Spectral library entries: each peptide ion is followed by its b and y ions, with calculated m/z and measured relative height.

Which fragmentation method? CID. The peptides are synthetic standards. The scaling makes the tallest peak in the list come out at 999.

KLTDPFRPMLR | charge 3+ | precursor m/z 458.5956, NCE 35
172.12 5 b3²⁺
175.12 144 y1
210.13 4 y3²⁺
242.19 35 b2
278.16 6 b5²⁺
288.20 63 y2
336.70 40 y5²⁺
343.23 52 b3
410.24 54 y6²⁺
419.24 46 y3
429.75 282 b7²⁺
458.76 127 y7²⁺
478.27 16 b8²⁺
516.28 216 y8²⁺
516.30 216 y4
555.31 21 b5
566.80 579 y9²⁺
600.33 40 b10²⁺
623.34 999 y10²⁺
672.40 14 y5
702.38 22 b6
819.47 7 y6
858.48 9 b7
916.52 1 y7
955.54 1 b8

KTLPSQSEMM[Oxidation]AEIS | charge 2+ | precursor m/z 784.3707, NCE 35
230.15 2 b2
343.23 46 b3
348.18 11 y3
419.21 14 y4
436.23 20 b8²⁺
440.29 14 b4
501.75 2 b9²⁺
527.32 13 b5
566.25 66 y5
575.27 13 b10²⁺
610.79 37 b11²⁺
655.38 50 b6
675.31 390 b12²⁺
697.29 52 y6
731.85 999 b13²⁺
742.41 35 b7
826.33 6 y7
871.45 19 b8
913.36 20 y8
1002.49 30 b9
1041.42 6 y9
1128.45 11 y10
1149.53 34 b10
1220.56 39 b11
1225.51 105 y11
1338.59 7 y12
1349.61 73 b12
1439.64 17 y13

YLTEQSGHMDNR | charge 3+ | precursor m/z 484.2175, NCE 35
175.12 2 y1
268.12 1 y4²⁺
277.15 98 b2
289.16 64 y2
336.65 2 y5²⁺
365.16 7 y6²⁺
378.20 13 b3
404.19 10 y3
408.67 13 y7²⁺
458.71 2 b8²⁺
472.70 78 y8²⁺
507.24 5 b4
524.23 1 b9²⁺
535.23 8 y4
537.23 49 y9²⁺
581.75 33 b10²⁺
587.75 999 y10²⁺
635.30 22 b5
638.77 1 b11²⁺
644.29 55 y11²⁺
672.29 2 y5
722.34 2 b6
729.31 2 y6
779.36 1 b7
816.34 2 y7
916.42 1 b8
944.40 1 y8
1162.48 1 b10

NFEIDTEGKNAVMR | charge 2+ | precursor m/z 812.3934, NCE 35
262.12 168 b2
306.16 100 y2
388.22 60 y7²⁺
391.16 284 b3
405.23 211 y3
476.26 140 y4
503.26 999 y9²⁺
504.25 298 b4
560.77 234 y10²⁺
590.31 423 y5
610.28 258 b11²⁺
617.32 312 y11²⁺
619.27 58 b5
659.82 133 b12²⁺
681.84 510 y12²⁺
718.40 249 y6
720.32 226 b6
725.34 110 b13²⁺
755.37 502 y13²⁺
775.42 650 y7
849.36 98 b7
904.47 285 y8
906.38 630 b8
1005.51 457 y9
1034.48 44 b9
1120.54 672 y10
1148.52 62 b10
1219.56 77 b11
1233.63 230 y11
1318.63 38 b12
1362.67 218 y12
1449.67 196 b13
1509.74 34 y13

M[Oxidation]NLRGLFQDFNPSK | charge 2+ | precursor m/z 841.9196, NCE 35
234.14 6 y2
262.09 27 b2
331.20 545 y3
375.17 21 b3
418.20 5 y7²⁺
424.73 4 b7²⁺
445.24 132 y4
488.76 15 b8²⁺
531.27 92 b4
546.27 74 b9²⁺
548.28 23 y9²⁺
588.29 45 b5
592.31 947 y5
619.80 39 b10²⁺
676.82 32 b11²⁺
701.38 156 b6
707.34 263 y6
711.38 131 y12²⁺
725.35 85 b12²⁺
768.40 107 y13²⁺
768.87 107 b13²⁺
835.39 69 y7
848.44 74 b7
976.50 171 b8
982.46 112 y8
1091.53 999 b9
1095.55 12 y9
1152.57 140 y10
1238.60 234 b10
1308.67 27 y11
1352.64 846 b11
1421.75 7 y12
1535.80 1 y13
1536.73 37 b13

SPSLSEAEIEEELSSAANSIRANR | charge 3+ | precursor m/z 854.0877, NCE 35
272.12 8 b3
289.16 2 y2
360.20 2 y3
385.21 17 b4
415.73 2 y7²⁺
451.25 7 y8²⁺
472.24 12 b5
486.77 6 y9²⁺
516.30 1 y4
530.29 13 y10²⁺
573.80 27 y11²⁺
601.28 19 b6
629.38 1 y5
630.34 22 y12²⁺
672.32 18 b7
694.87 27 y13²⁺
716.42 3 y6
759.39 35 y14²⁺
801.36 25 b8
823.91 161 y15²⁺
830.46 8 y7
880.45 196 y16²⁺
901.50 2 y8
914.45 17 b9
944.97 244 y17²⁺
972.53 7 y9
980.49 432 y18²⁺
1043.49 6 b10
1045.01 334 y19²⁺
1059.57 5 y10
1088.53 999 y20²⁺
1136.55 17 b22²⁺
1145.07 233 y21²⁺
1172.53 5 b11
1188.59 332 y22²⁺
1193.57 11 b23²⁺
1259.68 2 y12
1301.57 3 b12
1388.72 1 y13
1414.66 1 b13
1501.69 1 b14
1517.77 1 y14
1588.72 1 b15

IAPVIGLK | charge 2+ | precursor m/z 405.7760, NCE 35
147.11 3 y1
185.13 235 b2
215.65 1 y4²⁺
260.20 2 y2
265.19 1 y5²⁺
282.18 2 b3
313.72 999 y6²⁺
317.22 6 y3
349.23 11 y7²⁺
381.25 4 b4
430.30 11 y4
494.33 13 b5
529.37 9 y5
551.36 5 b6
626.42 686 y6
664.44 5 b7
697.46 24 y7

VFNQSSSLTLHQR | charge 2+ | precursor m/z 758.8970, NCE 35
247.14 35 b2
303.18 218 y2
361.19 58 b3
384.23 4 y6²⁺
427.75 10 y7²⁺
440.24 549 y3
471.26 29 y8²⁺
489.25 67 b4
514.78 47 y9²⁺
553.32 398 y4
576.28 75 b5
578.81 60 y10²⁺
635.83 999 y11²⁺
654.37 685 y5
663.31 39 b6
671.84 44 b12²⁺
709.36 246 y12²⁺
750.34 667 b7
767.45 238 y6
854.48 392 y7
863.43 69 b8
941.52 590 y8
964.47 55 b9
1028.55 718 y9
1077.56 46 b10
1156.61 133 y10
1214.62 248 b11
1270.65 116 y11
1342.68 110 b12
1417.72 6 y12